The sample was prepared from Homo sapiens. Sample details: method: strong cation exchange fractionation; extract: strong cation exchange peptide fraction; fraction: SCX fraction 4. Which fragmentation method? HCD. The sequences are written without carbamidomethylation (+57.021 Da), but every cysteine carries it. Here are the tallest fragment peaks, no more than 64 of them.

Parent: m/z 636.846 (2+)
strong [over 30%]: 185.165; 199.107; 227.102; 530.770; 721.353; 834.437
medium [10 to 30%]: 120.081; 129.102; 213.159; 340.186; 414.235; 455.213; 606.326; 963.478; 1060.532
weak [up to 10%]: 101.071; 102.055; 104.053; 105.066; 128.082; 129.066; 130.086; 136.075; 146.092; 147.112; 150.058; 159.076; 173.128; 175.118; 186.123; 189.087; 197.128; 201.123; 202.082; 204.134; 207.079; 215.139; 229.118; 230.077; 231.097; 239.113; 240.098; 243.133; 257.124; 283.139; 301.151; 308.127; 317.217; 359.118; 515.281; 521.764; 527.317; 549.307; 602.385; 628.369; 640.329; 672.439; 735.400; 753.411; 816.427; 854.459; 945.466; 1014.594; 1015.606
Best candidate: VIPELN[Deamidated]GKLTGM
ID confidence: almost certain
Mods: deamidation on N6 | Share of listed intensity explained: 77% | Source protein: Glyceraldehyde-3-phosphate dehydrogenase (GAPDH, P04406) | Species: Homo sapiens | Order not shown by the fragments: V1-I2, K8-L9
Matched peaks: y10^2 at 530.770; int PE at 227.102; a2 at 185.165; y8 at 834.437; int PE-CO at 199.107; y7 at 721.353; y10 at 1060.532; int IPE at 340.186; b2 at 213.159; y6 at 606.326; int LN[Deamidated]GK at 414.235; int PELN[Deamidated] at 455.213; y9 at 963.478; int LT at 215.139; y2 at 207.079; immonium E at 102.055; y3 at 308.127; y1 at 150.058; y10-H2O^2 at 521.764; int PELN[Deamidated]GK at 640.329; immonium M at 104.053; int N[Deamidated]GK at 301.151; int LN[Deamidated]-CO at 201.123; y8-H2O at 816.427; int LT-H2O at 197.128; int GK at 186.123; y5 at 549.307; int TG at 159.076; int EL at 243.133; int LN[Deamidated] at 229.118; y9-H2O at 945.466